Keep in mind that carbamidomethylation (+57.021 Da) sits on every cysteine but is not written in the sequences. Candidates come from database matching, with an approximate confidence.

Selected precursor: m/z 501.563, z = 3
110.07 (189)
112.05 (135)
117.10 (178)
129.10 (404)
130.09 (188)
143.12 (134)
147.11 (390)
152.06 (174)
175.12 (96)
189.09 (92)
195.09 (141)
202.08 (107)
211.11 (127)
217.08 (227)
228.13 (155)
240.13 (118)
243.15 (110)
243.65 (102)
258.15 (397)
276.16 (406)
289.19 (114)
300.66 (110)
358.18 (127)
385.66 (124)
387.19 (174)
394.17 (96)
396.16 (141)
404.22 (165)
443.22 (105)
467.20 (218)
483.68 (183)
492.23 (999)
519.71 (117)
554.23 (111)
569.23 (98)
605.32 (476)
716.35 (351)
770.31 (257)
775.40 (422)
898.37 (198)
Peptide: SNGHASTDQLSEEK, 99%
PTMs: none | Calculated mass: 1501.6645 Da | Intensity explained: 68% | Cleavages seen: 9 of 13 | Protein match: Ras-related protein Rab-27A (RAB27A, P51159) | Residues: 201-214
Peaks accounted for:
- immonium H, 110.07
- y1-H2O, 129.10
- y1-NH3, 130.09
- y1, 147.11
- internal ST, 189.09
- internal GH, 195.09
- b2, 202.08
- internal TD, 217.08
- y2-H2O, 258.15
- y2, 276.16
- y6-H2O 2+, 358.18
- b8 2+, 385.66
- y3-H2O, 387.19
- b4, 396.16
- b5, 467.20
- y4, 492.23
- b6, 554.23
- y5, 605.32
- y6-NH3, 716.35
- b8, 770.31
- b9, 898.37

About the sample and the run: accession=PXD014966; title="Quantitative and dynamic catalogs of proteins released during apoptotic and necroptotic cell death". Sampled organism(s): Homo sapiens. Sample details: time: 3 h; method: label-free. The peptides result from digestion with trypsin. The data were collected using HCD fragmentation.